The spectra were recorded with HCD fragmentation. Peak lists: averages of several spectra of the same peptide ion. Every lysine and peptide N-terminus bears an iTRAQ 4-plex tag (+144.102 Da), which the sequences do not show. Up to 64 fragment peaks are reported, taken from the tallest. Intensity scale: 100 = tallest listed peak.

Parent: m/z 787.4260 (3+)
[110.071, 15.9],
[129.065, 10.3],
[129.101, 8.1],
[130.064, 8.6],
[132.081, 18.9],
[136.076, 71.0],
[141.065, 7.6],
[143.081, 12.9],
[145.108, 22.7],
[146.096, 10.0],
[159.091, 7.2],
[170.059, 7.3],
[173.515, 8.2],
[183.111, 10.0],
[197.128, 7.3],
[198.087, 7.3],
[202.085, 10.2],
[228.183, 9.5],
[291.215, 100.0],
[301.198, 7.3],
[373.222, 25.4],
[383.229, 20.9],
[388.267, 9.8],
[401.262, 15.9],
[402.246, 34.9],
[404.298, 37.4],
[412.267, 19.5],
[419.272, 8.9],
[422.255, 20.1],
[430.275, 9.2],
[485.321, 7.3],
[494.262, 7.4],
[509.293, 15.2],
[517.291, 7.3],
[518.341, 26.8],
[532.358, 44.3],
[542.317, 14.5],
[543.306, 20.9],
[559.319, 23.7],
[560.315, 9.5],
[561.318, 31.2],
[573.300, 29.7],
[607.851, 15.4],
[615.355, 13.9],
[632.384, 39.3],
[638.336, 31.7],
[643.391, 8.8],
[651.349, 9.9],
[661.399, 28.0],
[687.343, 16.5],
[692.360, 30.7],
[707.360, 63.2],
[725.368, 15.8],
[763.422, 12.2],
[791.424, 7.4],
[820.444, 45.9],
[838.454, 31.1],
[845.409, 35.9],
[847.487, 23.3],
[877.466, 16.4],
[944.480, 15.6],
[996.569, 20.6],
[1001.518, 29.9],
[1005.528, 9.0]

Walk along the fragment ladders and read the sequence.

Taking the precursor at m/z 787.4260 with its charge of 3+, we get a neutral mass of 2359.256 Da.

y ladder from the C-terminus, baseline water + proton = 19.018:
y1 291.215: +272.197 = K(+144.10)
y2 404.298: +113.083 = L/I
y3 518.341: +114.043 = N
y4 632.384: +114.043 = N
y5 763.422: +131.038 = M
y6 877.466: +114.044 = N
y7 1005.528: +128.062 = Q
Final y -> MH+: 1354.74 = an unread stretch

The b ladder begins at 1.007 (a proton) and is read from the N-terminus:
b(n) 509.293: +508.286 = an unread stretch
b(n) 638.336: +129.043 = E
b(n) 725.368: +87.032 = S
b(n) 838.454: +113.086 = L/I
b(n) 1001.518: +163.064 = Y

Between the cleavages of b 1001.518 and y 1005.528, by the precursor mass: 354.22 = an unread stretch

Result: [508.286]ESLY[354.22]QNMNNLK, incomplete where a mass is shown. Any L could be I.

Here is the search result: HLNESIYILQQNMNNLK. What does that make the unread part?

508.286 Da is [iTRAQ4plex]-HLN, whose residues add up to 508.288.
354.22 Da is ILQ, whose residues add up to 354.227.
The whole peptide comes to 2359.256 Da, against 2359.256 measured.

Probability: 99%
Assignments:
m/z 291.215: y1
m/z 136.076: Y immonium
m/z 707.360: b5-H2O
m/z 820.444: b6-H2O
m/z 632.384: y4
m/z 404.298: y2
m/z 638.336: b4
m/z 838.454: b6
m/z 1001.518: b7
m/z 518.341: y3
m/z 145.108: whole tag
m/z 877.466: y6
m/z 110.071: H immonium
m/z 725.368: b5
m/z 509.293: b3
m/z 615.355: y4-NH3
m/z 763.422: y5
m/z 1005.528: y7